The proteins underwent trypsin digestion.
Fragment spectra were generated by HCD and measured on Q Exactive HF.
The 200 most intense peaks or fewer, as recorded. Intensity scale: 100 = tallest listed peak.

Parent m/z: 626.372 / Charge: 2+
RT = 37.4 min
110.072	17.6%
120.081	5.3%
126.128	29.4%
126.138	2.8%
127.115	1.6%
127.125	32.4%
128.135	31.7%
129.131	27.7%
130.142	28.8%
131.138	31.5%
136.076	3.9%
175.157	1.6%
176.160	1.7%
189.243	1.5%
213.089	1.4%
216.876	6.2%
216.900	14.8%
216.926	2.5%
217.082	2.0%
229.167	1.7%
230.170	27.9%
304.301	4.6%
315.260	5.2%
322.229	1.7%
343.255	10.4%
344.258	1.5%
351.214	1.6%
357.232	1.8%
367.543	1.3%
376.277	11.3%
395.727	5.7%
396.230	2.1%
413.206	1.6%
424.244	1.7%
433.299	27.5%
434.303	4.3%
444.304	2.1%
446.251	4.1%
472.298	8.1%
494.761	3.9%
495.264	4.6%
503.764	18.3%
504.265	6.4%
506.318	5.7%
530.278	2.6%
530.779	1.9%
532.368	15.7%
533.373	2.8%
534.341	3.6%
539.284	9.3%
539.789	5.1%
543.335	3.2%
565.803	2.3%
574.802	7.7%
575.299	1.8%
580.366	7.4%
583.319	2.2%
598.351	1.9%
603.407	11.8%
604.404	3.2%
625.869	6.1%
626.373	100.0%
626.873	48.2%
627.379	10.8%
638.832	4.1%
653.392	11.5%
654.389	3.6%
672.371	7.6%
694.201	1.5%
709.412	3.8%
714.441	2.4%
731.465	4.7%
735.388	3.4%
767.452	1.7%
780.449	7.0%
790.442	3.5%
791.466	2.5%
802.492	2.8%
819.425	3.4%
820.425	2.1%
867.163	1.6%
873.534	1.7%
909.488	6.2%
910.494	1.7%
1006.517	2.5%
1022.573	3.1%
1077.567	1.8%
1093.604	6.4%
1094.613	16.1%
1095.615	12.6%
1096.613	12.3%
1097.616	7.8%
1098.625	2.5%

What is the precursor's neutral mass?
1250.729 Da [(m/z − 1.00728) × 2].

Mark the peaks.
y1 +K[TMT6plex]: 376.277
y2 +G: 433.299
y3 +F: 580.366
y4 +E: 709.412
y5 +A: 780.449
y6 +E: 909.488
b1 +[TMT6plex]-L: 343.255
b2 +E: 472.298
b3 +A: 543.335
a1: 315.260
a2: 444.304
p^2: 626.373
imm. F: 120.081
intact tag: 230.170
reporter: 126.128
reporter: 127.125
reporter: 128.135
reporter: 129.131
reporter: 130.142
reporter: 131.138
b1 13C: 344.258
y2 13C: 434.303
p^2 13C: 626.873
p^2 13C2: 627.379
y6 13C: 910.494

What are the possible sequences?
[TMT6plex]-LEAEFGK[TMT6plex], probability 99%
Probably co-isolated: [TMT6plex]-LYFHTDAAQAVGK[TMT6plex] (3+, m/z 627.02): b2 506.318, y3 532.368, y4 603.407, b3 653.392, y5 731.465, b4 790.442, y7 873.534, b6 1006.517